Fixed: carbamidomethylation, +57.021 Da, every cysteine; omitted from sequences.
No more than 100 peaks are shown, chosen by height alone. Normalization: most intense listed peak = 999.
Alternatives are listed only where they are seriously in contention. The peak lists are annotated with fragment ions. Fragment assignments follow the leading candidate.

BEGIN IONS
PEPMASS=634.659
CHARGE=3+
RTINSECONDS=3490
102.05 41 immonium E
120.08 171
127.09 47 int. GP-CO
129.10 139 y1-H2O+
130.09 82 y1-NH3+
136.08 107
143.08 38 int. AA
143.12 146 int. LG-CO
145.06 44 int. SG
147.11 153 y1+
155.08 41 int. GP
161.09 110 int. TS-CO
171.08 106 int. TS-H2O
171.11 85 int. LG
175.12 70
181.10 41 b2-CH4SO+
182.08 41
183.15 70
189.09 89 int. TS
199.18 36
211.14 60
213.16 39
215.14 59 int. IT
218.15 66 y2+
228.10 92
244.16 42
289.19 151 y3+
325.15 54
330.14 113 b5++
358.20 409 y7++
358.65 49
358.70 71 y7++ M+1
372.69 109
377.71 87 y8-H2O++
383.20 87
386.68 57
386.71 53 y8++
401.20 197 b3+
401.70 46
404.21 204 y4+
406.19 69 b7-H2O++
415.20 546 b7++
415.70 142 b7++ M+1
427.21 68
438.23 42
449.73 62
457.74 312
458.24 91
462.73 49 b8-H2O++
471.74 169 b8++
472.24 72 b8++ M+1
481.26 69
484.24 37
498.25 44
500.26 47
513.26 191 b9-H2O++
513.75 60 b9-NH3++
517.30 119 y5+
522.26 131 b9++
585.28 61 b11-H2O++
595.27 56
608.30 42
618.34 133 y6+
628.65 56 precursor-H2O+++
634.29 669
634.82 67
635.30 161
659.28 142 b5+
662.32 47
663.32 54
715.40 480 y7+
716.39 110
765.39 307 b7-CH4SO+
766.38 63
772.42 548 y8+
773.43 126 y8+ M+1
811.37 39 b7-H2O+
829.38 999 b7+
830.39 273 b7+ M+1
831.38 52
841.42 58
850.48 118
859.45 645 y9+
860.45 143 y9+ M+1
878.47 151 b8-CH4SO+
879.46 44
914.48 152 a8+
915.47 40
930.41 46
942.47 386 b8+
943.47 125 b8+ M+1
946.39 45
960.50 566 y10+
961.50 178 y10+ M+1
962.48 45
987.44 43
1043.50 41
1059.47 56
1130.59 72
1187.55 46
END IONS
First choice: PM[+15.9949]REELGITSGPTIDAAK
Match confidence: probable
Modifications: oxidation on M2; Molecular formula: C80H136N22O29S; Bonds covered: 13 of 17; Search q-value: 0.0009; Order not fixed by the main ion series: P1-R3, L6-G7

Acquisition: Material from Marchantia polymorpha was analysed. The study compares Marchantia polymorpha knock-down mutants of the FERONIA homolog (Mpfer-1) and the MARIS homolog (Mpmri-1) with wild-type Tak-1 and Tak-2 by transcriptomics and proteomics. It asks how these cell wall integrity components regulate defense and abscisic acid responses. Experimental condition: run type: fraction series; material: thallus with rhizoids; pooled conditions: Tak-1, Tak-2, Mpfer-1, Mpmri-1; extract: strong cation exchange fractionation; fraction: SCX fraction 7. Digestion enzyme: trypsin. Measured on Q Exactive Plus (HCD).